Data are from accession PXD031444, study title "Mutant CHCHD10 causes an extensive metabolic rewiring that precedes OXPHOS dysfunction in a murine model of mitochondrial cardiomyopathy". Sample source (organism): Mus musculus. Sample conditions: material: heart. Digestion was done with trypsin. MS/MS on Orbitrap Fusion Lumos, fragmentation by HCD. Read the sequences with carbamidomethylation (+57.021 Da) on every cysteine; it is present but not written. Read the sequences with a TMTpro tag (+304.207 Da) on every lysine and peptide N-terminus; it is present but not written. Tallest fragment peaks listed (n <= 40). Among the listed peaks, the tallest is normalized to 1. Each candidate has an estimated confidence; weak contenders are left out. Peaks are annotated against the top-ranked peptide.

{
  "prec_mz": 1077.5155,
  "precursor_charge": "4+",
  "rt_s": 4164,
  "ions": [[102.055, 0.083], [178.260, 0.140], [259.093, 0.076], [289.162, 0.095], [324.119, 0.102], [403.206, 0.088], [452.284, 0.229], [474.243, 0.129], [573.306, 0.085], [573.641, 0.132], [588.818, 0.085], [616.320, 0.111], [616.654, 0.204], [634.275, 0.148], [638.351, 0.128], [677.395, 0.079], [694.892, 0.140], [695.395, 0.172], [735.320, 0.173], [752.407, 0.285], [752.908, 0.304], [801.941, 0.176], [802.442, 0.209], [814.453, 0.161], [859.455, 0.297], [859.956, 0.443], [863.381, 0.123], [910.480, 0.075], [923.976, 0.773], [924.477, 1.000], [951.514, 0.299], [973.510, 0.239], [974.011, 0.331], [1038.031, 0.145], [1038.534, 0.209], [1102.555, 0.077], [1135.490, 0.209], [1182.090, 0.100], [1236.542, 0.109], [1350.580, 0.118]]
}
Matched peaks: y2 = 289.162, y3 = 403.206, y4 = 474.243, y5 = 634.275, y6 = 735.320, y7 = 863.381, y10 = 1135.490, y11 = 1236.542, y12 = 1350.580, b1 = 452.284, b3 = 677.395, b4 = 814.453, b5 = 951.514, b7 2+ = 588.818, b8 2+ = 638.351, b9 2+ = 694.892, b10 2+ = 752.407, b11 2+ = 801.941, b12 2+ = 859.455, b12 3+ = 573.306, b13 2+ = 923.976, b13 3+ = 616.320, b14 2+ = 973.510, b15 2+ = 1038.031, b16 2+ = 1102.555, int. EE = 259.093, E immonium = 102.055, b12 3+ isotope = 573.641, b13 3+ isotope = 616.654, b9 2+ isotope = 695.395, b10 2+ isotope = 752.908, b11 2+ isotope = 802.442, b12 2+ isotope = 859.956, b13 2+ isotope = 924.477, b14 2+ isotope = 974.011, b15 2+ isotope = 1038.534
Likeliest peptide: FPQHHPQVIDVDEVEETGVVFSYNTGSQQTCANNR
Posterior probability: 99%
Calculated monoisotopic mass: 4306.0310 Da
Precursor error: +0.4 ppm
Intensity explained: 95%
Backbone bonds with an ion: 23 of 34
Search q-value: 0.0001
Species: Mus musculus
Observed mass: 4306.033 Da